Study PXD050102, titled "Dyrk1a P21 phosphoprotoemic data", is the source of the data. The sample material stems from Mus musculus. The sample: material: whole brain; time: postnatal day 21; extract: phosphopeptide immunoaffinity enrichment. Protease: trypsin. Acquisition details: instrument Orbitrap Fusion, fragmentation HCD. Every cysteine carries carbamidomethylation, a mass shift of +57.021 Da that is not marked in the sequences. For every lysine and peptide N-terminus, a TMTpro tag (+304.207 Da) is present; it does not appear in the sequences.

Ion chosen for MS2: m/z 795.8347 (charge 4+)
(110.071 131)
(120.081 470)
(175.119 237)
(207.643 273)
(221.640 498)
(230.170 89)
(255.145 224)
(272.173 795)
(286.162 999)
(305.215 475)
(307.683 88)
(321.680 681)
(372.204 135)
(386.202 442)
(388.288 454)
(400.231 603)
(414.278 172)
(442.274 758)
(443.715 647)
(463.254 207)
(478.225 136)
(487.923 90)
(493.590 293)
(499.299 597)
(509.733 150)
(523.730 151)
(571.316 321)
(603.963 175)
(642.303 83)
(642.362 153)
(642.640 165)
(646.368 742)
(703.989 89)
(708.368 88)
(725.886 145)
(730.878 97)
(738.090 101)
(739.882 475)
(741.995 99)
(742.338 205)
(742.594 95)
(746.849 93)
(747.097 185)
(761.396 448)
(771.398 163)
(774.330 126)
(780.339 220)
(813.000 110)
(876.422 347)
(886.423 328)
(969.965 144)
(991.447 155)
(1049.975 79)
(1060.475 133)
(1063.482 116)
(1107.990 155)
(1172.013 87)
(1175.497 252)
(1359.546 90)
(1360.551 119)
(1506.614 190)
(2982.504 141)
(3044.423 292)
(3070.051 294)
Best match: HEAEDCKFS(+79.97)DDS(+79.97)DDDFVQPR 0.99
PTMs: phosphorylation on S9 and phosphorylation on S12
Molecular formula: C115[13C]14H194N30[15N]4O53P2S
Monoisotopic mass: 3179.3078 Da
Mass error: +0.6 ppm
Share of listed intensity explained: 69%
Bonds covered: 15 of 19
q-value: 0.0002
Source protein: Transcription intermediary factor 1-alpha (Trim24, Q64127)
Position in protein: 1018-1037
Taxon: Mus musculus
Annotation: 110.071: imm. H, 120.081: imm. F, 175.119: y1, 221.640: b1++, 255.145: y2-NH3, 272.173: y2, 286.162: b2++, 305.215: cleaved tag, 321.680: b3++, 386.202: b4++, 400.231: y3, 414.278: a1, 442.274: b1, 443.715: b5++, 493.590: b7+++, 499.299: y4, 523.730: b6++, 571.316: b2, 646.368: y5, 708.368: internal-DCK, 730.878: b7-H2O++, 739.882: b7++, 761.396: y6, 771.398: b4, 876.422: y7, 886.423: b5, 991.447: y8, 1060.475: y9-H3PO4, 1175.497: y10-H3PO4